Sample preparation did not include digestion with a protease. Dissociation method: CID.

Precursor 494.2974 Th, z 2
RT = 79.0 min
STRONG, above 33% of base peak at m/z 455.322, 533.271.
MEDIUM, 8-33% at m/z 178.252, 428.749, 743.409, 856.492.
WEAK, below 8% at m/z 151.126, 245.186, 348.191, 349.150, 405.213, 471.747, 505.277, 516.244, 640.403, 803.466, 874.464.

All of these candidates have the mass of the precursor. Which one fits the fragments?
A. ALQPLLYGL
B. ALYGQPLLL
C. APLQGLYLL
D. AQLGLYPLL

The answer is B, ALYGQPLLL.

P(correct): 0.99
Ion assignments: y4 at 455.322, b5 at 533.271, b8 at 856.492, b7 at 743.409, y2 at 245.186, b5-NH3 at 516.244, y6 at 640.403, b3 at 348.191, int YGQ at 349.150, y7 at 803.466, b4 at 405.213, a5 at 505.277